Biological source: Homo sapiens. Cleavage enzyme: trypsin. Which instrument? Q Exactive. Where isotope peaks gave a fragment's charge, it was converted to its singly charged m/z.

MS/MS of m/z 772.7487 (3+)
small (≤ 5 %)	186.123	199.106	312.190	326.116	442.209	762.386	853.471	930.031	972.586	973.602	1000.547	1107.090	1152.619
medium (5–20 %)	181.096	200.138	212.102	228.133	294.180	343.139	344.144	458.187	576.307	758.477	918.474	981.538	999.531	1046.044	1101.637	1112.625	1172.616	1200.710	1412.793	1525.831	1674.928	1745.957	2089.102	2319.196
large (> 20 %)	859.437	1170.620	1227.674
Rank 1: NLDDIAYVGKPLVDIETEALK
Conf.: 0.90
Next best: nothing close
Error: -0.8 ppm
Explained intensity: 28%
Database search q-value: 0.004
Protein: Lipoamide acyltransferase component of branched-chain alpha-keto acid dehydrogenase complex, mitochondrial (DBT, P11182)
Residues: 124-144
Stretches of unproven order: N1-L2, Y7-V8, G9-K10, P11-V13, D14-K21
Labelled peaks:
200.138  a2
228.133  b2
344.144  internal LDD
458.187  b4
918.474  y8
930.031  y17^2
999.531  y9-H2O
1112.625  y10-H2O
1227.674  y11
1412.793  y13
1674.928  y15
1745.957  y16
2089.102  y19